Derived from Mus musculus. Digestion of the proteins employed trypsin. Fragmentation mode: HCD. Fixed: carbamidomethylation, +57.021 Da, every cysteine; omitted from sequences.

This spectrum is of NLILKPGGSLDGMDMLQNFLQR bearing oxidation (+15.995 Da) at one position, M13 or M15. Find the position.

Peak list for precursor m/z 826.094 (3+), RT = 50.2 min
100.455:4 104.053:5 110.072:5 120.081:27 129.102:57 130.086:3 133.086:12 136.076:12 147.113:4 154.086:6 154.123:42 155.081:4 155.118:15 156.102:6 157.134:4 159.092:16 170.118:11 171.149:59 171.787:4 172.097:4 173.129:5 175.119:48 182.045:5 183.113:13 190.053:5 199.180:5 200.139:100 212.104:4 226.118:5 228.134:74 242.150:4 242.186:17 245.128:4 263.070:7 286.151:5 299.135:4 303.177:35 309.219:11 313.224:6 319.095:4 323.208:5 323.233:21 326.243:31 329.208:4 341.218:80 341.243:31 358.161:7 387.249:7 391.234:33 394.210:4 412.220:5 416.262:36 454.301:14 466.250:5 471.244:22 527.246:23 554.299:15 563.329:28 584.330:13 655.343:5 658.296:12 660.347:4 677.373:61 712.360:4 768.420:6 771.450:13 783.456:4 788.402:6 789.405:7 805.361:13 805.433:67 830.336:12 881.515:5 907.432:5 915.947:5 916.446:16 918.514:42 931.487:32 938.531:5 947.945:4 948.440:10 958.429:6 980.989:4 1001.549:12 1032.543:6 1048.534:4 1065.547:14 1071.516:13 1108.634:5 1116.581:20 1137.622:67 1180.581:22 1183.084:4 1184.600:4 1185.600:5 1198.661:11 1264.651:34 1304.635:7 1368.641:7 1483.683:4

With the modification at M15, the peptide reads NLILKPGGSLDGMDM[Oxidation]LQNFLQR. Ion(s) y8 at 1065.547 and y9 at 1180.581: match for M15, no match for M13.

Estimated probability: 99%
Ions assigned: 175.119 [y1 +R]; 303.177 [y2 +Q]; 416.262 [y3 +L]; 563.329 [y4 +F]; 677.373 [y5 +N]; 805.433 [y6 +Q]; 918.514 [y7 +L]; 1065.547 [y8 +M[Oxidation]]; 1180.581 [y9 +D]; 1368.641 [y11 +GM]; 1483.683 [y12 +D]; 947.945 [y17^2]; 228.134 [b2 +NL]; 341.218 [b3 +I]; 454.301 [b4 +L]; 1108.634 [b11]; 286.151 [y2-NH3]; 660.347 [y5-NH3]; 788.402 [y6-NH3]; 1001.549 [y8-CH4SO]; 1048.534 [y8-NH3]; 1116.581 [y9-CH4SO]; 1304.635 [y11-CH4SO]; 915.947 [y17-CH4SO^2]; 323.208 [b3-H2O]; 200.139 [a2]; 313.224 [a3]; 155.081 [internal PG]; 212.104 [internal PGG]; 242.150 [internal LQ]; 242.186 [internal LK]; 263.070 [internal DM[Oxidation]]; 299.135 [internal PGGS]; 412.220 [internal PGGSL]; 527.246 [internal PGGSLD]; 104.053 [imm. M]; 120.081 [imm. F]